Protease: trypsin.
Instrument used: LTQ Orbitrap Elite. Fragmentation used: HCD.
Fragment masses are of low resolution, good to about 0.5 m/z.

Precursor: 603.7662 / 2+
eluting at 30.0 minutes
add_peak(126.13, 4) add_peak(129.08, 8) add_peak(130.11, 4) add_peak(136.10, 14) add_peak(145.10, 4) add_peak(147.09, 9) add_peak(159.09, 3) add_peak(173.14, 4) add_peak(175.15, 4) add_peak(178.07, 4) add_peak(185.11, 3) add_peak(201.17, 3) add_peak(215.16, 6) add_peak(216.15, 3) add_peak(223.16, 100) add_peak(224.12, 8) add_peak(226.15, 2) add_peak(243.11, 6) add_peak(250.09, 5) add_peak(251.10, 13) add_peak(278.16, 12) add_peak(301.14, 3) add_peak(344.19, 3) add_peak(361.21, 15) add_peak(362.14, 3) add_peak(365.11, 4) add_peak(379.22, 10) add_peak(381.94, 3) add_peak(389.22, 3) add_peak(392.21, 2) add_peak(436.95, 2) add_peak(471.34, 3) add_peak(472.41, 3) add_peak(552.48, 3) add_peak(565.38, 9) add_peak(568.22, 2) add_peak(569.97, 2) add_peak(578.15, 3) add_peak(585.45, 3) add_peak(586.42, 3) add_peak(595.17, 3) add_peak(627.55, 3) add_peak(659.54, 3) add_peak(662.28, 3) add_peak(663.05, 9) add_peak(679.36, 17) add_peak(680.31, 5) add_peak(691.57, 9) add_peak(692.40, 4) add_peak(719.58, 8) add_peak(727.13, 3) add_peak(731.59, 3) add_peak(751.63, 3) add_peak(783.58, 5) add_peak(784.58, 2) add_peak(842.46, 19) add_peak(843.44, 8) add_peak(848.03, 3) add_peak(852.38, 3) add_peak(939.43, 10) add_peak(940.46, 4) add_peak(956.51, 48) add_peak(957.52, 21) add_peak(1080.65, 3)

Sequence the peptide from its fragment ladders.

Precursor m/z 603.7662 at 2+ works out to 1205.518 Da neutral mass.

y series, C-terminal residue first, counted from water plus a proton (19.018):
y1 147.09: +128.07 = K/Q
y2 278.16: +131.07 = M
y3 379.22: +101.06 = T
y4 565.38: +186.16 = W
y5 679.36: +113.98 = N
y6 842.46: +163.10 = Y
y7 956.51: +114.05 = N
Taking the last y ion from MH+ leaves 250.02 = perhaps C + F, or C + M(+15.99), or H + L/I, or S + Y (order unknown)

b-ion series, N-terminus onward, starting at 1.007 (a proton):
b2 251.10: +250.09 = perhaps C + F, or C + M(+15.99), or H + L/I, or S + Y (order unknown)
b3 365.11: +114.01 = N

What the steps support is [gap 250.09]NYNWTM(K/Q); they leave the rest open.

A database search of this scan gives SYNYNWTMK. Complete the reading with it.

250.09 Da is SY, whose residues add up to 250.095.
Total: 1205.518 Da calculated, 1205.518 Da from the precursor.

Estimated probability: 0.99
Fragment ions: y1-H2O at 129.08; imm(Y) at 136.10; y1 at 147.09; imm(W) at 159.09; a2 at 223.16; b2 at 251.10; y2 at 278.16; y3-H2O at 361.21; b3 at 365.11; y3 at 379.22; y4 at 565.38; y5-NH3 at 662.28; y5 at 679.36; y5 13C at 680.31; y6 at 842.46; y6 13C at 843.44; y7-NH3 at 939.43; y7-NH3 13C at 940.46; y7 at 956.51; y7 13C at 957.52